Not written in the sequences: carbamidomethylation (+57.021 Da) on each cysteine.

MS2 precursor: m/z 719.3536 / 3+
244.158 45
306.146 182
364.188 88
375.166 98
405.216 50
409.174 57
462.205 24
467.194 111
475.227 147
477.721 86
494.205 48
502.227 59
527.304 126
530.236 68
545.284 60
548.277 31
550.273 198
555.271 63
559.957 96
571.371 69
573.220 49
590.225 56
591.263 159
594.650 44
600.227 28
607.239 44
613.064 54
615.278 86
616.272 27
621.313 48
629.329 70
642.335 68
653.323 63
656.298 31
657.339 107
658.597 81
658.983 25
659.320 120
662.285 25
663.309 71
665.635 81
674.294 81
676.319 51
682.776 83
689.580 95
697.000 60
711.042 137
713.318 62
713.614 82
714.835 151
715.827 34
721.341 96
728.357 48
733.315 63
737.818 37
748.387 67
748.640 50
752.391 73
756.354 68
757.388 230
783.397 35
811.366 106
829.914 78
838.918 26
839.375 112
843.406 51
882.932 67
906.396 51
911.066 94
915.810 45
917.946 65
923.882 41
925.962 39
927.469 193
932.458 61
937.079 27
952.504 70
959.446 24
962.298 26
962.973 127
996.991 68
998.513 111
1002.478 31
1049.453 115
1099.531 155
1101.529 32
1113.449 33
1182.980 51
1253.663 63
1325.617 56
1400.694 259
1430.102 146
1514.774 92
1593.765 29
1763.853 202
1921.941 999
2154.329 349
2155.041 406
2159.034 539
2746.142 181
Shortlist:
* YAASSYLSLTPEQW[+31.9898]KSHR | 90%
Mods: dioxidation on W14; Chemical formula: C96H142N26O31; Monoisotopic mass: 2155.0334 Da; Bond coverage: 11 of 17; Neutral mass: 2155.039 Da; Stretches of unproven order: L9-T10, E12-W14, K15-R18
Explained peaks: [(1921.94, "y16"), (1400.69, "y11"), (757.39, "y12++"), (1763.85, "y14"), (550.27, "y8++"), (306.15, "b3"), (1099.53, "y8"), (475.23, "int(QW[+31.9898]K)"), (527.30, "y4"), (657.34, "y10++"), (375.17, "b4-H2O"), (364.19, "y5-H2O++"), (829.91, "y13-H2O++"), (756.35, "b7"), (996.99, "y17++"), (748.39, "y12-H2O++"), (409.17, "int(ASSY)"), (728.36, "y5-NH3"), (925.96, "y15++"), (1002.48, "y7"), (838.92, "y13++"), (462.21, "b5-H2O")]

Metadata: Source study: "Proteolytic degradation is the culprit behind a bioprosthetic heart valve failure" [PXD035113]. The sample was sourced from Homo sapiens. The peptides result from digestion with trypsin. Data were collected on maXis.